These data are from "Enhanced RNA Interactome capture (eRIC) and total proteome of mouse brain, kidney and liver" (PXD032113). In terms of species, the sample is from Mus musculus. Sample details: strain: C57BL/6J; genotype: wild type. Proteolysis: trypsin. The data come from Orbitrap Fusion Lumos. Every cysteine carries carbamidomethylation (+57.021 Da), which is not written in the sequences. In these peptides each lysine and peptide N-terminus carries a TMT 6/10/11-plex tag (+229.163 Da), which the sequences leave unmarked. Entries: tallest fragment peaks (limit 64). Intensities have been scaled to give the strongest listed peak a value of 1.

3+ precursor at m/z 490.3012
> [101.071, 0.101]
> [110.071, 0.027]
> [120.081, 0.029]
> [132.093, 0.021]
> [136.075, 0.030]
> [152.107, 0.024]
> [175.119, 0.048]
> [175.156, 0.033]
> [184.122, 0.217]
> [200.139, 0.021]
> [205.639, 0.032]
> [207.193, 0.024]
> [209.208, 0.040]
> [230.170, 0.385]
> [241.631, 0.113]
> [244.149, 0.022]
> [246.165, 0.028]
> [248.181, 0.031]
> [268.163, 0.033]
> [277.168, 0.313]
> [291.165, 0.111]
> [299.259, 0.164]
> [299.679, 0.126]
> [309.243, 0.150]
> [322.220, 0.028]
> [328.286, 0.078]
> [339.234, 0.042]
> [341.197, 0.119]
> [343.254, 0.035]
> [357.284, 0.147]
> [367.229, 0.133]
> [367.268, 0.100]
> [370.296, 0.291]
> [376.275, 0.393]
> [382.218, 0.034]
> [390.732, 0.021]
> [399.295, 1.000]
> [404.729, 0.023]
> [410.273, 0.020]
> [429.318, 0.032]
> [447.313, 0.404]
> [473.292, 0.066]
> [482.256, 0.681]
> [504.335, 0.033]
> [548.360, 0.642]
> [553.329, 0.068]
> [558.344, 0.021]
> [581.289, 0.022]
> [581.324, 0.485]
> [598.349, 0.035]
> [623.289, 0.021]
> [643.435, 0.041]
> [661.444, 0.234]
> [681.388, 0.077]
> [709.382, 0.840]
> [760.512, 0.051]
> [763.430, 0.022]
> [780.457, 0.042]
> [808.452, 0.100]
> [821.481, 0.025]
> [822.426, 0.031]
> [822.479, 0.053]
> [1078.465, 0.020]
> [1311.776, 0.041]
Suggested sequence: HDVQVLTAK (0.99)
Elemental formula: C60[13C]8H115N15[15N]2O18; Explained intensity: 58%; Bonds covered: 8 of 8; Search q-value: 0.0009; Taxon: Mus musculus; Stretches of unproven order: none
Assignments: {"immonium Q": 101.071, "immonium H": 110.071, "tag ion": 230.170, "b(2)++": 241.631, "b(3)++": 291.165, "y(4)-H2O++": 322.220, "a(1)": 339.234, "b(1)": 367.229, "y(1)": 376.275, "b(5)++": 404.729, "y(2)": 447.313, "b(2)": 482.256, "y(3)": 548.360, "a(3)": 553.329, "b(3)": 581.324, "y(4)-H2O": 643.435, "y(4)": 661.444, "a(4)": 681.388, "b(4)": 709.382, "y(5)": 760.512, "a(5)": 780.457, "b(5)": 808.452}